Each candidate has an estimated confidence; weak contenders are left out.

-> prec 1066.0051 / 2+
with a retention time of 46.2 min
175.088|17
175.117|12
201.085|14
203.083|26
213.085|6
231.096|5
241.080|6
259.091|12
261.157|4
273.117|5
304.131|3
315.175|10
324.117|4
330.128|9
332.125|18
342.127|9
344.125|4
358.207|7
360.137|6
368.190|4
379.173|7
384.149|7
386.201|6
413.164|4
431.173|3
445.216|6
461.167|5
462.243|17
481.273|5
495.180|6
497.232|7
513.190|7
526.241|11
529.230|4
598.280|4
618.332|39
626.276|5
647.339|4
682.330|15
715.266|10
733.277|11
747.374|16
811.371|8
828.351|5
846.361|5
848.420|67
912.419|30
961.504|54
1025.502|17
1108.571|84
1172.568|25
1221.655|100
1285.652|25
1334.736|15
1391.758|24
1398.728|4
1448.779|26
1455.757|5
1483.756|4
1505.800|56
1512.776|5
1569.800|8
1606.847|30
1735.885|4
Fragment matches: 175.117 is y1 +R, 379.173 is y3 +GM(ox), 526.241 is y4 +F, 682.330 is y6 +GV, 811.371 is y7 +E, 912.419 is y8 +T, 1025.502 is y9 +I, 1172.568 is y10 +F, 1285.652 is y11 +L, 1398.728 is y12 +I, 1455.757 is y13 +G, 1512.776 is y14 +G, 1569.800 is y15 +G, 203.083 is b2 +MA, 332.125 is b3 +E, 461.167 is b4 +E, 733.277 is b8, 846.361 is b9 +I, 315.175 is y3-64, 462.243 is y4-64, 618.332 is y6-64, 747.374 is y7-64, 848.420 is y8-64, 961.504 is y9-64, 1108.571 is y10-64, 1221.655 is y11-64, 1334.736 is y12-64, 1391.758 is y13-64, 1448.779 is y14-64, 1505.800 is y15-64, 1606.847 is y16-64, 1735.885 is y17-64, 715.266 is b8-18, 828.351 is b9-18, 175.088 is a2, 304.131 is a3, 273.117 is internal TGGG, 330.128 is internal AEE, 342.127 is internal EET-18, 360.137 is internal EET, 431.173 is internal AEET
Candidates, best first:
1) MAEETGGGILFITEGVFGM(ox)R, probability 99%
Mods: oxidation on M19 | Theoretical neutral mass: 2130.0126 Da | Mass error: -7.9 ppm | Bond coverage: 16 of 19 | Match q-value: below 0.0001

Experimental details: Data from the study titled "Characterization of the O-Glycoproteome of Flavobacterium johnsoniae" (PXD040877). Sample source (organism): Flavobacterium johnsoniae UW101. Recorded for this sample: strain: UW101; material: soluble fraction; extract: SDS-PAGE gel bands, trypsin digest. Cleavage enzyme: trypsin. The instrument used was Orbitrap Fusion Lumos.